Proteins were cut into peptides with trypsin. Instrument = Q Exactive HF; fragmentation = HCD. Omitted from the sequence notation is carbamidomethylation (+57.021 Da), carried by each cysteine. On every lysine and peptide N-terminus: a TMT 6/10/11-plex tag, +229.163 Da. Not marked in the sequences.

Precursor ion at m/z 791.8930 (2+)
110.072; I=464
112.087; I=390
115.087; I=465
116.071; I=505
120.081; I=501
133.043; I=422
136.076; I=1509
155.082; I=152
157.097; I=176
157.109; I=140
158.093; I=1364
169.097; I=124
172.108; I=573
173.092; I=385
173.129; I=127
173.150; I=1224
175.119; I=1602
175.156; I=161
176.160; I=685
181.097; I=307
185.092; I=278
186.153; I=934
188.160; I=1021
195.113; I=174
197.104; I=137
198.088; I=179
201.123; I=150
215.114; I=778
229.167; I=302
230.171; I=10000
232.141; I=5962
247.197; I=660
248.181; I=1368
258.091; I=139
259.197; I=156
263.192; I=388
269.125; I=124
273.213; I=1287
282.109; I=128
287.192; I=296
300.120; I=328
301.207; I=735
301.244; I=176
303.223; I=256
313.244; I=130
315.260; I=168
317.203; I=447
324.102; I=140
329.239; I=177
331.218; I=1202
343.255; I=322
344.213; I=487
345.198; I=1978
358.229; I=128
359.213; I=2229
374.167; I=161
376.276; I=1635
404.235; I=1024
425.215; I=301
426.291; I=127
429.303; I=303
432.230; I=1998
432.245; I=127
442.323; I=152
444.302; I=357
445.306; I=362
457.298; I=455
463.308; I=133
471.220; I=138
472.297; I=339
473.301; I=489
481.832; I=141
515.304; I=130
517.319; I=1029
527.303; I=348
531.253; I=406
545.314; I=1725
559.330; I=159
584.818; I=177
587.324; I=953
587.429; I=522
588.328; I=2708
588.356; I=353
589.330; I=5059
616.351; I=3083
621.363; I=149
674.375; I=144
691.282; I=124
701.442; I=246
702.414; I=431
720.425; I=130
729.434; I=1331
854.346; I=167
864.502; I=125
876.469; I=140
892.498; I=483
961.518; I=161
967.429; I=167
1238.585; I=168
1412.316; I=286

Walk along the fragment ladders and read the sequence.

Precursor (2+) at m/z 791.8930: neutral mass 1581.771 Da.

Starting from water plus a proton (19.018), the y series reads from the C-terminus:
y1 175.119: +156.101 = R
y2 232.141: +57.022 = G
y 531.253: +299.112 = an unresolved gap
y 691.282: +160.029 = C(+57.02)
y 854.346: +163.064 = Y
y 967.429: +113.083 = L/I
y 1238.585: +271.156 = an unresolved gap
Whole peptide (MH+) minus the last y ion: 344.19 = D with the terminal +229.16

b ions: N-terminus first, starting mass one proton (1.007):
b1 345.198: +344.191 = D with the terminal +229.16
b2 432.230: +87.032 = S
b3 545.314: +113.084 = L/I
b4 616.351: +71.037 = A
b5 729.434: +113.083 = L/I
b6 892.498: +163.064 = Y

Result: DSLALYC<299.112>GR, incomplete where a mass is shown. L stands for leucine or isoleucine, which have the same mass.

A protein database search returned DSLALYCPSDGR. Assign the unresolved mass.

299.112 Da is PSD, whose residues add up to 299.112.
The whole peptide comes to 1581.766 Da, against 1581.771 measured.

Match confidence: 0.99
Interpreted peaks:
112.087 → Imm-R-NH3
133.043 → Imm-C(cam)
136.076 → Imm-Y
157.109 → y1-H2O
158.093 → y1-NH3
175.119 → y1
215.114 → y2-NH3
230.171 → intact tag
232.141 → y2
282.109 → internal-PSD-H2O
300.120 → internal-PSD
317.203 → a1
345.198 → b1
404.235 → a2
432.230 → b2
517.319 → a3
527.303 → b3-H2O
531.253 → y5
545.314 → b3
588.356 → a4
616.351 → b4
691.282 → y6
701.442 → a5
729.434 → b5
854.346 → y7
864.502 → a6
892.498 → b6
967.429 → y8
1238.585 → y11